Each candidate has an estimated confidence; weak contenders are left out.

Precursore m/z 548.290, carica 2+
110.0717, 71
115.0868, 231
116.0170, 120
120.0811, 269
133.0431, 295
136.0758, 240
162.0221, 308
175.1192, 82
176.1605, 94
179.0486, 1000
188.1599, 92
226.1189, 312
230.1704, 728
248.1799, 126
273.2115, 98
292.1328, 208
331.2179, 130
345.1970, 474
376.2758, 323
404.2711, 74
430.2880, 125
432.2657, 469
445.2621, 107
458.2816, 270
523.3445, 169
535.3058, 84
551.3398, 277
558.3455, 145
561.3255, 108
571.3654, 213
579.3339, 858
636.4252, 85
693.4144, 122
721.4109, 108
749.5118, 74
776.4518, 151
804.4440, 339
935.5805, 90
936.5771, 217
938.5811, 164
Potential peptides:
* [+229.1629]-TTFPQLC[+57.0215] | 0.95
Explained intensity: 52%; Backbone bonds with an ion: 5 of 6; Protein: Serotransferrin (TF, A0ABI7XZV6); Protein positions: 184-190; Organism: Felis catus; Measured neutral mass: 1094.565 Da; Order not fixed by the main ion series: P4-Q5
Ion assignments:
110.0717, 71 = unassigned
115.0868, 231 = unassigned
116.0170, 120 = unassigned
120.0811, 269 = imm F
133.0431, 295 = imm C(cam)
136.0758, 240 = unassigned
162.0221, 308 = unassigned
175.1192, 82 = unassigned
176.1605, 94 = unassigned
179.0486, 1000 = y1
188.1599, 92 = unassigned
226.1189, 312 = unassigned
230.1704, 728 = tag ion
248.1799, 126 = unassigned
273.2115, 98 = unassigned
292.1328, 208 = y2
331.2179, 130 = b1
345.1970, 474 = unassigned
376.2758, 323 = unassigned
404.2711, 74 = a2
430.2880, 125 = unassigned
432.2657, 469 = b2
445.2621, 107 = unassigned
458.2816, 270 = unassigned
523.3445, 169 = unassigned
535.3058, 84 = unassigned
551.3398, 277 = a3
558.3455, 145 = unassigned
561.3255, 108 = b3-H2O
571.3654, 213 = unassigned
579.3339, 858 = b3
636.4252, 85 = unassigned
693.4144, 122 = unassigned
721.4109, 108 = unassigned
749.5118, 74 = unassigned
776.4518, 151 = a5
804.4440, 339 = b5
935.5805, 90 = unassigned
936.5771, 217 = unassigned
938.5811, 164 = unassigned

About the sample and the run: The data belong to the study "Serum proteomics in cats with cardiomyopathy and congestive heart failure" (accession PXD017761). The sample comes from Felis catus. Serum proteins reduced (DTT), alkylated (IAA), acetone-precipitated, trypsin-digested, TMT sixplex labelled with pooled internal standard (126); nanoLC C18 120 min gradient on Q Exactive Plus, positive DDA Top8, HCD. Protease: trypsin.